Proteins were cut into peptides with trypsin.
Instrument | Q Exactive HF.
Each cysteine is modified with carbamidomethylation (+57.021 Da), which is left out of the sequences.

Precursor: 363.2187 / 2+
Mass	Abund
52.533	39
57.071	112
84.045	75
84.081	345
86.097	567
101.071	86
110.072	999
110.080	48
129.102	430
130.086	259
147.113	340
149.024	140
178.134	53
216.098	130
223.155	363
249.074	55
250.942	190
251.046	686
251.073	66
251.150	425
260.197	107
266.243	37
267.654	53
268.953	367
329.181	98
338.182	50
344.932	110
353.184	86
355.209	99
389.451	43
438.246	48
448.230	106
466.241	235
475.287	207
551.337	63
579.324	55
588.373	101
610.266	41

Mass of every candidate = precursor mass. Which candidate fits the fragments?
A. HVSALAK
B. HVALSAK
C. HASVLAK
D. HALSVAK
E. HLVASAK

Option E. Tally of matched b and y ions: 3 for A, 3 for B, 3 for C, 3 for D and 5 for E.

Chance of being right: 90%
Annotation:
y1+ 147.113
y5+ 475.287
y6+ 588.373
b2+ 251.150
b6+ 579.324
y1-H2O+ 129.102
y1-NH3+ 130.086
a2+ 223.155
int. VASA 329.181
imm K-NH3 84.081
imm L/I 86.097
imm H 110.072